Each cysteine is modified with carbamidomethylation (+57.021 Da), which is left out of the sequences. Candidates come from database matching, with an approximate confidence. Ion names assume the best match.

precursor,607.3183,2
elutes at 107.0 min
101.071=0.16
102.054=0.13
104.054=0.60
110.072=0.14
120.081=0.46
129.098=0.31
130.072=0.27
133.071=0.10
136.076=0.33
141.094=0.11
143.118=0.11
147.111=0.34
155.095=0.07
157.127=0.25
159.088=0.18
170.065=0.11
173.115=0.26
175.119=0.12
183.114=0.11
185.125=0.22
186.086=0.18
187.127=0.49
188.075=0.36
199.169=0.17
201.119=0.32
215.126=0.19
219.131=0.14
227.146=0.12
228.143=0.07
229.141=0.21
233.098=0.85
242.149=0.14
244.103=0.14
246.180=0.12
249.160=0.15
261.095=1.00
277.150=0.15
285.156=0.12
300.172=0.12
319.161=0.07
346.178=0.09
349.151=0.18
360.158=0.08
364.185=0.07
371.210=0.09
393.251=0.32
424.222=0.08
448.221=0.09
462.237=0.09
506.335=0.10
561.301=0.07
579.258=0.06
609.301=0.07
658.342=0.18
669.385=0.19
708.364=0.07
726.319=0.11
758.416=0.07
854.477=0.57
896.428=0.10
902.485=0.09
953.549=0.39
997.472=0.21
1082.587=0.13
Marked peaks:
147.111	y1+
246.180	y2+
393.251	y3+
506.335	y4+
669.385	y5+
854.477	y7+
953.549	y8+
1082.587	y9+
261.095	b2+
360.158	b3+
233.098	a2+
186.086	internal-GQ
285.156	internal-VGQ
349.151	internal-GQY
424.222	internal-YIF
448.221	internal-VGQY
462.237	internal-GQYI
101.071	imm. Q
102.054	imm. E
104.054	imm. M
120.081	imm. F
136.076	imm. Y
Peptide: MEVGQYIFVK
Conf.: firm, 99%
Modifications: none
Molecular formula: C57H88N12O15S
Calculated monoisotopic mass: 1212.6213 Da
Precursor error: +0.6 ppm
Matched intensity: 50%
Bond coverage: 8 of 9
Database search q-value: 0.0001
Species: Homo sapiens
Neutral mass: 1212.622 Da

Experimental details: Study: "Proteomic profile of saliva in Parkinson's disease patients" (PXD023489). The sample was sourced from Homo sapiens. Saliva in urea buffer, reduced with TCEP, alkylated with IAA, SP3 bead cleanup, trypsin/Lys-C digestion; nanoAcquity BEH C18 nanoLC (160 min gradient) coupled to Q Exactive, data-dependent top-12, label-free. Sample conditions: material: saliva. The protease used was trypsin. Acquisition was done on Q Exactive.